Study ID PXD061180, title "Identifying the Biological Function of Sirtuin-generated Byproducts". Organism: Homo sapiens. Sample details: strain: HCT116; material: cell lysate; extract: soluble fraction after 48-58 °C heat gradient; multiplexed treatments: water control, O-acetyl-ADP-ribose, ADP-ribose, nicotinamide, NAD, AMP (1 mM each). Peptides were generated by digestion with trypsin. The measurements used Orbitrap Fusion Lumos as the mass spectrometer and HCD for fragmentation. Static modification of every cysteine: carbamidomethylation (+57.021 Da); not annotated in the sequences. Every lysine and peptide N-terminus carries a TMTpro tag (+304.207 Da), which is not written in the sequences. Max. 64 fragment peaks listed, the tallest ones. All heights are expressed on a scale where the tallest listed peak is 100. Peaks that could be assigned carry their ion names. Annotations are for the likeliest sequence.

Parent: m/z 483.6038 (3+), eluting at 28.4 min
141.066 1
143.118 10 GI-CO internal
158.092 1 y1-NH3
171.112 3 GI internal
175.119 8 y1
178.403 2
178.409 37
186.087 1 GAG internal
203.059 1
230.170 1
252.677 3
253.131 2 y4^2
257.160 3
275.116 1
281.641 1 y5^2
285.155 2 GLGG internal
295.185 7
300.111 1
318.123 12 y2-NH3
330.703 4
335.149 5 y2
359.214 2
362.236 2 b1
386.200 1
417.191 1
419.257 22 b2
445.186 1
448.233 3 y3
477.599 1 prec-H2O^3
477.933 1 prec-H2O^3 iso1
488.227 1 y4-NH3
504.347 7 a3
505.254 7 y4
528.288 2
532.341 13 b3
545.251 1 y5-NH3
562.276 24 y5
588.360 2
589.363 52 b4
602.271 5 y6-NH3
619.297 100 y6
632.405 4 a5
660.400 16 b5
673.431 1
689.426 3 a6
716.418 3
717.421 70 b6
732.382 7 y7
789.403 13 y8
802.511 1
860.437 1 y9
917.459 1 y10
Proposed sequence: GGIGAGLGGGLCR
How sure: near certain, 99%
Chemical formula: C54[13C]7H106N18[15N]2O18S
Monoisotopic mass: 1447.7890 Da
Error: +0.4 ppm
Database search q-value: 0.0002
Observed mass: 1447.790 Da
Order taken from the database: none